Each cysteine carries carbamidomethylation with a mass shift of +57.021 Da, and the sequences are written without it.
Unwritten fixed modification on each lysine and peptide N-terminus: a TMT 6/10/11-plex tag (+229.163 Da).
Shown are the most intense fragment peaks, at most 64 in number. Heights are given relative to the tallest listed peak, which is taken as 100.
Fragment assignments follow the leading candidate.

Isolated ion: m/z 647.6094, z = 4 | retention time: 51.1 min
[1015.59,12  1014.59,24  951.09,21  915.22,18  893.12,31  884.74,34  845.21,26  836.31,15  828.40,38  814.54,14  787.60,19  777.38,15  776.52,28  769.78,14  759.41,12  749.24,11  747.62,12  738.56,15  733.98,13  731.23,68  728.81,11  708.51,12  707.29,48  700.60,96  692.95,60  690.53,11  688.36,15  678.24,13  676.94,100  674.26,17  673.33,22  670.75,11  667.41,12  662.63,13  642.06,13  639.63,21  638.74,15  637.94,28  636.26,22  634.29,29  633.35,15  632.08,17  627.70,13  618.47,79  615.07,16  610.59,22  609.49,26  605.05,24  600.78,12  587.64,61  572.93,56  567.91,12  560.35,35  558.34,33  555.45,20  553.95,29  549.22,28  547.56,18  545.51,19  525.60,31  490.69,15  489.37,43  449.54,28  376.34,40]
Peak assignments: no ion series assigned
Candidate peptides: unassigned

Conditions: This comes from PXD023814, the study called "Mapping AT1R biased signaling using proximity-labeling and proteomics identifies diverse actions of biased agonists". The origin of the sample is Homo sapiens. The sample: material: cells (streptavidin-enriched proximity-labeled proteins); genotype: doxycycline-inducible AT1R-APEX overexpression; extract: biotin-streptavidin enrichment; method: TMT multiplexed labeling, Orbitrap. The peptides result from digestion with trypsin. Method used for fragmentation: CID. MS2 resolution: low (0.5 m/z tolerance).